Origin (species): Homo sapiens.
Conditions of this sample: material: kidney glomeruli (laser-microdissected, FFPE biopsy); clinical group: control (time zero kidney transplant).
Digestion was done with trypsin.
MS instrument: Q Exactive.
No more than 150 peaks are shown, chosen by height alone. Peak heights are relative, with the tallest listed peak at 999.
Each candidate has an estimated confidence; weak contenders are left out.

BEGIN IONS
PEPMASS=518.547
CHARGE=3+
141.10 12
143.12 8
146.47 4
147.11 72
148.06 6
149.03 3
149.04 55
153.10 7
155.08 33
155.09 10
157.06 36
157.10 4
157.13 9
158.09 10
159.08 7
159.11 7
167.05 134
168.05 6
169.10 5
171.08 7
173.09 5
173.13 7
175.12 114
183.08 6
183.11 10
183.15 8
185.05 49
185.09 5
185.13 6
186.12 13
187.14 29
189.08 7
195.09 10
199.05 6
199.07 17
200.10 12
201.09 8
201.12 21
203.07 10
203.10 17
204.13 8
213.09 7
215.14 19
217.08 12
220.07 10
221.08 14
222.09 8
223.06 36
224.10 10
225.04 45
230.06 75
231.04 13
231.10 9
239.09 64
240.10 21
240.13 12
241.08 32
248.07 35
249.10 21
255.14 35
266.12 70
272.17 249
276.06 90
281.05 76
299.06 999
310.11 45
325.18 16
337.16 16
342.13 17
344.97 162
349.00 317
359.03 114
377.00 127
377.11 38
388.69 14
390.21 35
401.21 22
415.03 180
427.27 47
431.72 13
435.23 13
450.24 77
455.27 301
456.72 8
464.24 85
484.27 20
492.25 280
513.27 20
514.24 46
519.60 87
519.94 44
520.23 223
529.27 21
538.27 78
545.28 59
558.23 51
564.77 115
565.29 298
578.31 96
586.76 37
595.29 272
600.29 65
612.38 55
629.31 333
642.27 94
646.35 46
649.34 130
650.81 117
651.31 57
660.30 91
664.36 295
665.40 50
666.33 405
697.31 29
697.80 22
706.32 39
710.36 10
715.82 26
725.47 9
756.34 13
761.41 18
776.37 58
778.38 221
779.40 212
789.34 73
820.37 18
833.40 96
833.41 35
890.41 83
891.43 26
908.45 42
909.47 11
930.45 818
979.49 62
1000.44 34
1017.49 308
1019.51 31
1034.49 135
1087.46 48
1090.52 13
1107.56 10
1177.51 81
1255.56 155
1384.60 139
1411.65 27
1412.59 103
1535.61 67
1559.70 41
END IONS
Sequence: C[Carbamidomethyl]DTC[Carbamidomethyl]SPGFHGYPR [high, 99%]
Molecular formula: C65H92N20O21S2
Calculated mass: 1552.6187 Da
Explained intensity: 23%
Bond coverage: 12 of 12
Protein's organism: Homo sapiens
Neutral mass: 1552.619 Da
Peak assignments: 175.12 = y1; 272.17 = y2; 435.23 = y3; 492.25 = y4; 629.31 = y5; 388.69 = y6++; 833.41 = y7; 930.45 = y8; 1017.49 = y9; 1177.51 = y10; 697.31 = y12++; 276.06 = b2; 377.11 = b3; 158.09 = y1-NH3; 255.14 = y2-NH3; 248.07 = a2